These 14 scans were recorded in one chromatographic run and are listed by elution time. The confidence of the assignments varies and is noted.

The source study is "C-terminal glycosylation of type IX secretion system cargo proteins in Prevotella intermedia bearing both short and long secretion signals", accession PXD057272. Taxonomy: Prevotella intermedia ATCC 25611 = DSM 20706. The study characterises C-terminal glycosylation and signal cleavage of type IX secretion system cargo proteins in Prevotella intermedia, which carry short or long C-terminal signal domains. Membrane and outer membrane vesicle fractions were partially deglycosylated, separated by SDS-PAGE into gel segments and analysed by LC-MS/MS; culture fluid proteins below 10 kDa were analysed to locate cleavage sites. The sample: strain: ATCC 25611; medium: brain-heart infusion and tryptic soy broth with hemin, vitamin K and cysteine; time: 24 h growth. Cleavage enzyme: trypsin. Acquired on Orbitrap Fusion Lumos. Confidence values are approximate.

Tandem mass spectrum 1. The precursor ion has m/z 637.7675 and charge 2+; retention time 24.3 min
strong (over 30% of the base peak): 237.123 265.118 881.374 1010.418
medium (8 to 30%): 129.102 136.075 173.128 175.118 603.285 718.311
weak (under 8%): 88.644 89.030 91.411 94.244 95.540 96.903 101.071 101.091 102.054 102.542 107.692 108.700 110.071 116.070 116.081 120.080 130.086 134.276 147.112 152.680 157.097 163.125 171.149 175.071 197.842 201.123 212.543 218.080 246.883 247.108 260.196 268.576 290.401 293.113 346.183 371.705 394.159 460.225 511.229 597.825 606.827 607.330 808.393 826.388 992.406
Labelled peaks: {"E immonium": 102.054, "Y immonium": 136.075, "y1": 175.118, "a2": 237.123, "b2-H2O": 247.108, "b2": 265.118, "YE internal": 293.113, "y3": 346.183, "b3": 394.159, "y4": 460.225, "y5": 603.285, "y6": 718.311, "y7": 881.374, "y8-H2O": 992.406, "y8": 1010.418}
Top candidate: TYEYDE[+14.0157]NGNR
Assignment confidence: fairly high, 90%
Not ruled out: none

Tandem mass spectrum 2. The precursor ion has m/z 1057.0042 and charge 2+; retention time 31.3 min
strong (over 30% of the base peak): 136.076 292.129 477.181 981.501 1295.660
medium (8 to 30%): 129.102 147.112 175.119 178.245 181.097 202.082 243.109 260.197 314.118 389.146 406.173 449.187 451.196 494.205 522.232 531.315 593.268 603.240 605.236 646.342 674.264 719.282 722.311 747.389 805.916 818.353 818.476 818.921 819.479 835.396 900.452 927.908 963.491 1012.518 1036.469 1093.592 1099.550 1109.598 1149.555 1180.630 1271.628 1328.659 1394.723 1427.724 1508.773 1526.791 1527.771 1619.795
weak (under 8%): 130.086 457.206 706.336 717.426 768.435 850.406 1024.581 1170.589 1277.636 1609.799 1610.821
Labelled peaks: nothing assigned
Top candidate: no peptide assigned

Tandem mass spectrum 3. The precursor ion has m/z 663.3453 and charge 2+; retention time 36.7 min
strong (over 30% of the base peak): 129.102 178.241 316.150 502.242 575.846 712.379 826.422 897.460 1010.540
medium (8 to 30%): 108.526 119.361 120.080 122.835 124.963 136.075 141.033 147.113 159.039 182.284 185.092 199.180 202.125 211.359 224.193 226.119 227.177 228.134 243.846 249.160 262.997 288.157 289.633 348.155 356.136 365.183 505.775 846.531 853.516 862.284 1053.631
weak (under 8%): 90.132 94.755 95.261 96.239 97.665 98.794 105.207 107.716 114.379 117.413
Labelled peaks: {"y1-H2O": 129.102, "y1": 147.113, "II-CO internal": 199.180, "II internal": 227.177, "a3": 288.157, "b3": 316.150, "y2-NH3": 348.155, "HW[+31.9898] internal": 356.136, "y2": 365.183, "y3": 502.242, "y8^2": 505.775, "y5": 712.379, "y6": 826.422, "y7": 897.460, "y8": 1010.540}
Top candidate: SDIIANPLHW[+31.9898]K
Assignment confidence: fairly high, 90%
Not ruled out: none

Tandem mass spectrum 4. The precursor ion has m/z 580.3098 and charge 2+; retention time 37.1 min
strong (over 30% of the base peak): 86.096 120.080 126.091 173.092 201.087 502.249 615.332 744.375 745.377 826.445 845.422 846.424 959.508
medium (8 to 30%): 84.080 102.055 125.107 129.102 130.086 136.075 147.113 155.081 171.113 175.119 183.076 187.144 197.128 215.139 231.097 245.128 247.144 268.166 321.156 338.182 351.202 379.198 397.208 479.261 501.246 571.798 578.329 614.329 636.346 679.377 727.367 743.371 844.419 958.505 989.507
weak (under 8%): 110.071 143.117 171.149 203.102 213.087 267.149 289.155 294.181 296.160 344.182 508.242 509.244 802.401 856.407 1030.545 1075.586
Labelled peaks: {"K-NH3 immonium": 84.080, "F immonium": 120.080, "y1-H2O": 129.102, "y1-NH3": 130.086, "Y immonium": 136.075, "a1": 143.117, "y1": 147.113, "b1": 171.113, "y2": 294.181, "y3": 351.202, "y5": 479.261, "precursor-NH3^2": 571.798, "y6": 578.329, "y7": 679.377, "y8": 826.445, "y9": 989.507}
Top candidate: [+42.0106]-KYFTVGAGFK
Assignment confidence: low, 55%
Not ruled out: K[+42.0106]YFTVGAGFK - very low, 35%
These differ only in where the modification sits.

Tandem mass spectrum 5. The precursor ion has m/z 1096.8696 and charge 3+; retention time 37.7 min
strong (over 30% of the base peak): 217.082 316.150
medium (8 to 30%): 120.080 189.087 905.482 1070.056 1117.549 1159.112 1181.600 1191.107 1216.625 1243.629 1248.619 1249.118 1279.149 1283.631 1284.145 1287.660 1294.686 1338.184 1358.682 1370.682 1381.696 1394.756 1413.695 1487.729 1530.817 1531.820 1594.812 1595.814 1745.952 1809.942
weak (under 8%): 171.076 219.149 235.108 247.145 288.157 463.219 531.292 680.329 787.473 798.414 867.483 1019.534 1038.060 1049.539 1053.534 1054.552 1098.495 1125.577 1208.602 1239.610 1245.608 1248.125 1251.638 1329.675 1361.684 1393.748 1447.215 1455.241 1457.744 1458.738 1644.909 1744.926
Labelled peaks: nothing assigned
Top candidate: unassigned

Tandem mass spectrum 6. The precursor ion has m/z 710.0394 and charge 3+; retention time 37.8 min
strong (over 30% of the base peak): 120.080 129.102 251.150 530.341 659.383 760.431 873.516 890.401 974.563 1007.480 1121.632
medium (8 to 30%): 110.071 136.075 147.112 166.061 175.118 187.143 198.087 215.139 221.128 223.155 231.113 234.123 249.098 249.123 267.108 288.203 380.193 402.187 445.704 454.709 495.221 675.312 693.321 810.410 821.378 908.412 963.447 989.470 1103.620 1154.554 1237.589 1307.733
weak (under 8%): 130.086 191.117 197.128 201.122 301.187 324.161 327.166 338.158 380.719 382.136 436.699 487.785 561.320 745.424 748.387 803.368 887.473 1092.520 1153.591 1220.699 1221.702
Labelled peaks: {"H immonium": 110.071, "F immonium": 120.080, "y1": 175.118, "TL-CO internal": 187.143, "TL-H2O internal": 197.128, "TL internal": 215.139, "FT-CO internal": 221.128, "a2": 223.155, "FT-H2O internal": 231.113, "HE-H2O internal": 249.098, "FT internal": 249.123, "b2": 251.150, "HE internal": 267.108, "y2": 288.203, "PTQ internal": 327.166, "b6-H2O^2": 338.158, "b3": 380.193, "y6^2": 380.719, "HED internal": 382.136, "b7-H2O^2": 402.187, "b8-H2O^2": 445.704, "b8^2": 454.709, "y8^2": 487.785, "b4": 495.221, "y4": 530.341, "y9^2": 561.320, "y5": 659.383, "b6-H2O": 675.312, "b6": 693.321, "y6": 760.431, "b7-H2O": 803.368, "b7": 821.378, "y7": 873.516, "b8-H2O": 890.401, "b8": 908.412, "y8": 974.563, "b9-H2O": 989.470, "b9": 1007.480, "y9-H2O": 1103.620, "y9": 1121.632, "b10": 1154.554, "y10": 1220.699, "y10 isotope": 1221.702, "b11-H2O": 1237.589, "y11": 1307.733}
Top candidate: LHEDPTQSVFTLTEGK[+57.0215]LR
Assignment confidence: medium, 75%
Not ruled out: none

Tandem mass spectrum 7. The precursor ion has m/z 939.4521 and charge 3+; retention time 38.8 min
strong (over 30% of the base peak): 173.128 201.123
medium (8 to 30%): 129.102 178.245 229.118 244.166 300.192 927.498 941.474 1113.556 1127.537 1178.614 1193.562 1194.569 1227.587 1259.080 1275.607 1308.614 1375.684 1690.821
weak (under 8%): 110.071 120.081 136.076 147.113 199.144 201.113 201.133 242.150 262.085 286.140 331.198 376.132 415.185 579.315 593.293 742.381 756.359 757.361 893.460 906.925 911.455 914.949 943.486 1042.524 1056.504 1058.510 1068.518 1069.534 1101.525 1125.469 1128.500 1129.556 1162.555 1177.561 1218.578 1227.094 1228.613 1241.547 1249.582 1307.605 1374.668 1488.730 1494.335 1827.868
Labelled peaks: nothing assigned
Top candidate: unassigned

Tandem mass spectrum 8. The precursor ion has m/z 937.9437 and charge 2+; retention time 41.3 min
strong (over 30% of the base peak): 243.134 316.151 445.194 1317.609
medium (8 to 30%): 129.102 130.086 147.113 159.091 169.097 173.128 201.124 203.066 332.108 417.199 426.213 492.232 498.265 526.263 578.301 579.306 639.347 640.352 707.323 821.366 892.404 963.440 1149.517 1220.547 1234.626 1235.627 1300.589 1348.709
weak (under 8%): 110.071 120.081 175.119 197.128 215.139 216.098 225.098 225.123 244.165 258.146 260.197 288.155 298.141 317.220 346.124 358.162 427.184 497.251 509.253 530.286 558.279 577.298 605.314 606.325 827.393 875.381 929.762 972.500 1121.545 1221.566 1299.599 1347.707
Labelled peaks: {"y1-H2O": 129.102, "y1-NH3": 130.086, "y1": 147.113, "W immonium": 159.091, "PA internal": 169.097, "b2": 203.066, "IE-CO internal": 215.139, "SQ internal": 216.098, "IE-H2O internal": 225.123, "IE internal": 243.134, "y2-H2O": 258.146, "a3": 288.155, "b3-H2O": 298.141, "b3": 316.151, "SEE internal": 346.124, "DIE internal": 358.162, "a4": 417.199, "PAWA internal": 426.213, "b4-H2O": 427.184, "b4": 445.194, "y4": 492.232, "PAWAA internal": 497.251, "a5": 530.286, "b5": 558.279, "y6": 707.323, "y7": 821.366, "y8-NH3": 875.381, "y8": 892.404, "y9": 963.440, "y10": 1149.517, "y11": 1220.547, "y12-H2O": 1299.599, "y12-NH3": 1300.589, "y12": 1317.609}
Top candidate: SDIEIPAWAANSQSEEK
Assignment confidence: high, 99%
Not ruled out: none

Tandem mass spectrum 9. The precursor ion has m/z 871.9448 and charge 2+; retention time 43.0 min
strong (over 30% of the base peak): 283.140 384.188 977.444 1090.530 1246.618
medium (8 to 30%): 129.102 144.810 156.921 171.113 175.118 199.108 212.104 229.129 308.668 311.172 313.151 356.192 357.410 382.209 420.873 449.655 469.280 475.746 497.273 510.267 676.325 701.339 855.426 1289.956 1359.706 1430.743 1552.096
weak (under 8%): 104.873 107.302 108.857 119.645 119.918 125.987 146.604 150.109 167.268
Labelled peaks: {"a2": 171.113, "y1": 175.118, "b2": 199.108, "PN internal": 212.104, "PNA internal": 283.140, "b3": 313.151, "a4": 356.192, "b4": 384.188, "a5": 469.280, "b5": 497.273, "y5-H2O": 701.339, "y8": 977.444, "y9": 1090.530, "y11": 1246.618, "y12": 1359.706, "y13": 1430.743}
Top candidate: TPNAIGVIGSNW[+15.9949]LNDR
Assignment confidence: very low, 35%
Not ruled out: none

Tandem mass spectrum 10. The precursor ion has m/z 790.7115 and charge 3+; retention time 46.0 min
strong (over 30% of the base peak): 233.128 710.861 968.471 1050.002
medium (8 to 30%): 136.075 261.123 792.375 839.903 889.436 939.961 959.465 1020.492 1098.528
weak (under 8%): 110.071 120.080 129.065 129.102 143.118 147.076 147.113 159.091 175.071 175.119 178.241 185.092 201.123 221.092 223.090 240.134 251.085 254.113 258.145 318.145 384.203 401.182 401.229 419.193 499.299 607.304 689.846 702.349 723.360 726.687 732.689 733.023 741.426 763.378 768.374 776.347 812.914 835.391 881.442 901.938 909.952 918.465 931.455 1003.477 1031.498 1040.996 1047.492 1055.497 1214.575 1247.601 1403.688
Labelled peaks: {"F immonium": 120.080, "GA internal": 129.065, "Y immonium": 136.075, "a2": 147.076, "b2": 175.071, "y1": 175.119, "SP internal": 185.092, "TV internal": 201.123, "YG internal": 221.092, "PY-CO internal": 233.128, "GTV-H2O internal": 240.134, "b3-H2O": 254.113, "GTV internal": 258.145, "PY internal": 261.123, "PYG internal": 318.145, "PFR internal": 401.229, "PYGT internal": 419.193, "y12-NH3^2": 702.349, "y12^2": 710.861, "y6": 723.360, "y19^3": 732.689, "y19^3 isotope": 733.023, "y13^2": 768.374, "y14^2": 839.903, "y15^2": 889.436, "y16-NH3^2": 931.455, "y16^2": 939.961, "y17-H2O^2": 959.465, "y17^2": 968.471, "y9": 1020.492, "y18-H2O^2": 1040.996, "y18^2": 1050.002, "y12-NH3": 1403.688}
Top candidate: SSPYGTVE[+14.0157]DPFRPAELC[+57.0215]FGAR
Assignment confidence: fairly high, 90%
Not ruled out: none

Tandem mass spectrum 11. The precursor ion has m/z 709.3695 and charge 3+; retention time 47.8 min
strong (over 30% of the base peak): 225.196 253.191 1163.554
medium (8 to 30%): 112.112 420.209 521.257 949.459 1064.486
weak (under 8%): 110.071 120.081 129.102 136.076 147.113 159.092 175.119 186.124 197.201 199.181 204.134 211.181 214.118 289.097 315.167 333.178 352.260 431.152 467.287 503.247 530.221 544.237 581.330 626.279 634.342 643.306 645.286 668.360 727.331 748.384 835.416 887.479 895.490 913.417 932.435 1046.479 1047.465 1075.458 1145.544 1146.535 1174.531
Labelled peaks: {"F immonium": 120.081, "y1-H2O": 129.102, "y1": 147.113, "y2-H2O": 186.124, "y2": 204.134, "b6^2": 315.167, "y3": 333.178}
Top candidate: NGKTDILFIDASNGFAKEGK selected as M+1
Assignment confidence: very low, 25%
Not ruled out: C[+57.0215]QLVGDDLFVTNVKFLEK selected as M+1 - very low, 20%
More than one peptide fits the precursor and some of the fragments.

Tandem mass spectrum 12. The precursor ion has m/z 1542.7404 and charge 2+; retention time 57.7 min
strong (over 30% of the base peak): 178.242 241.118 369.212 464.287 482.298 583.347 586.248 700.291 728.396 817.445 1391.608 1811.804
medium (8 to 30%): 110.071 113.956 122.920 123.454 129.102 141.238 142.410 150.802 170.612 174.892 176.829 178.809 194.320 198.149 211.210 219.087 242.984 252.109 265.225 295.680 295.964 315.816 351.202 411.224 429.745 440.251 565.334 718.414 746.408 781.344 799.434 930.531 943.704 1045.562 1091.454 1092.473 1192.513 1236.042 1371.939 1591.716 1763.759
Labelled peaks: {"H immonium": 110.071, "b2": 241.118, "NH internal": 252.109, "b3-H2O": 351.202, "b3": 369.212, "b4-H2O": 464.287, "b4": 482.298, "b5-H2O": 565.334, "b5": 583.347, "y5": 586.248, "y6": 700.291, "a6": 718.414, "b6-H2O": 728.396, "b6": 746.408, "y7-H2O": 781.344, "b7-H2O": 799.434, "b7": 817.445, "b8": 930.531, "b9": 1045.562, "y10": 1192.513, "y12": 1391.608, "y14": 1591.716, "y16": 1811.804}
Top candidate: [+26.0157]-VDKLTYALDEVGYSIAQTYEVNHTEEA
Assignment confidence: fairly high, 90%
Not ruled out: none

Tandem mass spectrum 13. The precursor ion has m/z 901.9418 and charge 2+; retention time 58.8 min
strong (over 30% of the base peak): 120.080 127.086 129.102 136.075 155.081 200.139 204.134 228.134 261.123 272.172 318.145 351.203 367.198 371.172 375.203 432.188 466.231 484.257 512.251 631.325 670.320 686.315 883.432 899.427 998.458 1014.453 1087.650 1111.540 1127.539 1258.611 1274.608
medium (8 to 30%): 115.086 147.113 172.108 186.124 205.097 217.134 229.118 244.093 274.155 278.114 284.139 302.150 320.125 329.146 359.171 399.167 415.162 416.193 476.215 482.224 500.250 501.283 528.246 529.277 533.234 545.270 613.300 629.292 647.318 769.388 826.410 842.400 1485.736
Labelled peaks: {"F immonium": 120.080, "y1-H2O": 129.102, "y1": 147.113, "y2-H2O": 186.124, "y2": 204.134, "b3": 318.145, "GFD internal": 320.125, "DGGV internal": 329.146, "y3": 351.203, "FNL internal": 375.203, "b4-NH3": 415.162, "b4": 432.188, "y4": 466.231, "b5-NH3": 528.246, "b5": 545.270, "y5": 613.300, "y6": 670.320, "y7": 769.388, "y8": 826.410, "y9": 883.432, "y10": 998.458, "y11": 1111.540, "y12": 1258.611, "y14": 1485.736}
Top candidate: GP[+15.9949]FNLFLDGGVGFDFGK
Assignment confidence: very low, 30%
Not ruled out: none

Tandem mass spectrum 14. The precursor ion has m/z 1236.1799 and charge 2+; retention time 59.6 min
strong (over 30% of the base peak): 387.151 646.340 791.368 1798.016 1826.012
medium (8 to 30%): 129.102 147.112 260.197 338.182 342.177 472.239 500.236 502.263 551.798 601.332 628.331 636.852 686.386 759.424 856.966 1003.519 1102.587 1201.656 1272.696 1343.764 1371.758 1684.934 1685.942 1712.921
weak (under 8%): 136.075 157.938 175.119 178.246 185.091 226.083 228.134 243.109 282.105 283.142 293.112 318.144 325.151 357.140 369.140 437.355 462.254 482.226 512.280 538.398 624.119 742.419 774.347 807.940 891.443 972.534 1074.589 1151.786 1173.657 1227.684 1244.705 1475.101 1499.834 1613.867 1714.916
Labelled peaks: nothing assigned
Top candidate: not identified